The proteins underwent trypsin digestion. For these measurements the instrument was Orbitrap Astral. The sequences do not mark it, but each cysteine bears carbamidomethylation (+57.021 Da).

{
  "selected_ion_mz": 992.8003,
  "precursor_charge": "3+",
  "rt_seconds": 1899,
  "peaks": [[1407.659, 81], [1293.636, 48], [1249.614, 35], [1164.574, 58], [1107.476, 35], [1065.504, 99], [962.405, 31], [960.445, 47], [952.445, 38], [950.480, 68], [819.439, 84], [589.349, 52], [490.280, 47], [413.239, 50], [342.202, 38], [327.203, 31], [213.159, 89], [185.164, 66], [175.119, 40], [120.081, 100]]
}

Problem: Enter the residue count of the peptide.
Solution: Peptide length = 26 residues.

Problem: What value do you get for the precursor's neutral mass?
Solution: From (m/z − 1.00728) × 3 we get 2975.379 Da.

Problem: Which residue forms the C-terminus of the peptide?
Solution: R = arginine.

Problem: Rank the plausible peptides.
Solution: {"LVEAQSNM(+15.99)AM(+15.99)LTTFNEVDMTEVMALR": "99%"}

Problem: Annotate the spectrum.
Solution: 175.119: y1, 490.280: y4, 589.349: y5, 819.439: y7, 950.480: y8, 1065.504: y9, 1164.574: y10, 1407.659: y12, 213.159: b2, 342.202: b3, 413.239: b4, 960.445: b9, 1107.476: b10, 185.164: a2, 120.081: imm F